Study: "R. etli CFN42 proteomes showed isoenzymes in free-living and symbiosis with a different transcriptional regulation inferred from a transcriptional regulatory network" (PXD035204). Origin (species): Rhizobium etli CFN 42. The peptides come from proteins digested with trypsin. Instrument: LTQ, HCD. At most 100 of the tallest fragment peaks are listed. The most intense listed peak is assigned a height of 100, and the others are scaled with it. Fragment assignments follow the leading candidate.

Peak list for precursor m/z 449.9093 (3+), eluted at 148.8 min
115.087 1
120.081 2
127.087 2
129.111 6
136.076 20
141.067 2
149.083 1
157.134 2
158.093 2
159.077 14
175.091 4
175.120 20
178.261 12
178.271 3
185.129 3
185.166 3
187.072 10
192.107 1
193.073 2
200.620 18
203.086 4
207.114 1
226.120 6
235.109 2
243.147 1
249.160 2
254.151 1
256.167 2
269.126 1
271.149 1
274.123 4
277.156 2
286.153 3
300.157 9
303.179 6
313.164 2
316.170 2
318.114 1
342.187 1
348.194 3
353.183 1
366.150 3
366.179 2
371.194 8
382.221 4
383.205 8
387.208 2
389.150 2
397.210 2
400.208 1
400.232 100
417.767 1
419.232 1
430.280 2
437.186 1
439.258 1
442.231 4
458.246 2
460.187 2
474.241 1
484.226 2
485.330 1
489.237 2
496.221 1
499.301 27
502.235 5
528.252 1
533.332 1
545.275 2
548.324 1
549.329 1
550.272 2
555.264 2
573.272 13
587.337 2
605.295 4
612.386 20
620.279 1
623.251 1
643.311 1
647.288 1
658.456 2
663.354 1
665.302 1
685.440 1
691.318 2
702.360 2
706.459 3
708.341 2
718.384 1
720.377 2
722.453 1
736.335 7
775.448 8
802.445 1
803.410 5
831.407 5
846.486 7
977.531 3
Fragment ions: 136.076 -> immonium Y, 157.134 -> internal AL-CO, 158.093 -> y1-NH3, 159.077 -> a2, 175.091 -> internal AM-CO, 175.120 -> y1, 185.129 -> internal AL, 187.072 -> b2, 192.107 -> y3-NH3++, 200.620 -> y3++, 203.086 -> internal AM, 207.114 -> internal AY-CO, 226.120 -> internal PQ, 235.109 -> internal AY, 249.160 -> internal YL-CO, 256.167 -> internal ALA, 274.123 -> internal AMA, 277.156 -> internal YL, 286.153 -> y2-NH3, 300.157 -> b3, 303.179 -> y2, 316.170 -> internal LAM, 348.194 -> internal AYL, 353.183 -> b4-H2O, 366.150 -> internal MAY, 371.194 -> b4, 382.221 -> y3-H2O, 383.205 -> y3-NH3, 387.208 -> internal ALAM, 400.232 -> y3, 437.186 -> internal AMAY, 474.241 -> a5, 484.226 -> b5-H2O, 499.301 -> y4, 502.235 -> b5, 545.275 -> a6, 555.264 -> b6-H2O, 573.272 -> b6, 612.386 -> y5, 708.341 -> a7, 736.335 -> b7, 775.448 -> y6, 831.407 -> b8-H2O, 846.486 -> y7, 977.531 -> y8
Best match: DALAMAYLVPQR
P(correct): 99%
Modifications: none
Formula: C60H98N16O17S
Monoisotopic mass: 1346.7017 Da
Precursor mass error: +3.3 ppm
Bond coverage: 10 of 11
From protein: Phosphatase protein (RHE_CH03318, Q2K504)
Position in protein: 332-343
Measured neutral mass: 1346.706 Da
Order taken from the database: D1-A2